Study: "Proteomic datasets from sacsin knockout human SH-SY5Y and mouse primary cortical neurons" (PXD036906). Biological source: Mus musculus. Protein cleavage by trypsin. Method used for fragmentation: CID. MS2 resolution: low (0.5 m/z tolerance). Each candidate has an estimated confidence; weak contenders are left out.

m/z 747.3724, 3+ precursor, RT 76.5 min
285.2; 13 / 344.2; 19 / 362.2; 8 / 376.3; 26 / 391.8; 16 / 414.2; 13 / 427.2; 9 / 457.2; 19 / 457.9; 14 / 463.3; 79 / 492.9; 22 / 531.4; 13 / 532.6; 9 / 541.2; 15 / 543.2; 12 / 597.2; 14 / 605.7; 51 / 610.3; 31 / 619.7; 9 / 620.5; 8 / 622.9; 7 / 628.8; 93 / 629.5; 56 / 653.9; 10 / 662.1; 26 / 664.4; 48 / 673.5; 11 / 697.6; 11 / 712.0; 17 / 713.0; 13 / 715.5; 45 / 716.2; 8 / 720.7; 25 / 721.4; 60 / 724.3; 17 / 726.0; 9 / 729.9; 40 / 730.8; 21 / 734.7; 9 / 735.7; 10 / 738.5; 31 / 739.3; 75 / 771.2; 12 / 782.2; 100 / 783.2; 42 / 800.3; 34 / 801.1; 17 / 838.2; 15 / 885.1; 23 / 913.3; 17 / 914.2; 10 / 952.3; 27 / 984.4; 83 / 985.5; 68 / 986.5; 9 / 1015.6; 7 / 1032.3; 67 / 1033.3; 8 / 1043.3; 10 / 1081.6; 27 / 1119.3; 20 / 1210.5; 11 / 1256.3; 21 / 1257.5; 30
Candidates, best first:
1) (tmt)-EATPGDIAPYTIPEEDRH, firm, 99%
Modifications: a TMT 6/10/11-plex tag on the N-terminus
Elemental formula: C95[13C]4H151N24[15N]O34
Calculated monoisotopic mass: 2239.0960 Da
Backbone bonds with an ion: 8 of 17
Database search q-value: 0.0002
Neutral mass: 2239.095 Da
Interpreted peaks:
285.2; 13 <n/a> / 344.2; 19 <n/a> / 362.2; 8 <n/a> / 376.3; 26 <n/a> / 391.8; 16 <n/a> / 414.2; 13 <n/a> / 427.2; 9 <y3> / 457.2; 19 <n/a> / 457.9; 14 <n/a> / 463.3; 79 <n/a> / 492.9; 22 <n/a> / 531.4; 13 <n/a> / 532.6; 9 <n/a> / 541.2; 15 <b9 2+> / 543.2; 12 <n/a> / 597.2; 14 <n/a> / 605.7; 51 <n/a> / 610.3; 31 <b4-H2O> / 619.7; 9 <y10-H2O 2+> / 620.5; 8 <n/a> / 622.9; 7 <b10 2+> / 628.8; 93 <y10 2+> / 629.5; 56 <n/a> / 653.9; 10 <n/a> / 662.1; 26 <n/a> / 664.4; 48 <y11 2+> / 673.5; 11 <b11 2+> / 697.6; 11 <n/a> / 712.0; 17 <n/a> / 713.0; 13 <n/a> / 715.5; 45 <n/a> / 716.2; 8 <n/a> / 720.7; 25 <y12 2+ or b12-H2O 2+> / 721.4; 60 <n/a> / 724.3; 17 <n/a> / 726.0; 9 <n/a> / 729.9; 40 <b12 2+> / 730.8; 21 <n/a> / 734.7; 9 <n/a> / 735.7; 10 <n/a> / 738.5; 31 <n/a> / 739.3; 75 <n/a> / 771.2; 12 <n/a> / 782.2; 100 <y6> / 783.2; 42 <y6 M+1> / 800.3; 34 <b6> / 801.1; 17 <b6 M+1> / 838.2; 15 <n/a> / 885.1; 23 <n/a> / 913.3; 17 <b7> / 914.2; 10 <b7 M+1> / 952.3; 27 <n/a> / 984.4; 83 <b8> / 985.5; 68 <n/a> / 986.5; 9 <n/a> / 1015.6; 7 <n/a> / 1032.3; 67 <n/a> / 1033.3; 8 <n/a> / 1043.3; 10 <n/a> / 1081.6; 27 <b9> / 1119.3; 20 <n/a> / 1210.5; 11 <n/a> / 1256.3; 21 <y10> / 1257.5; 30 <n/a>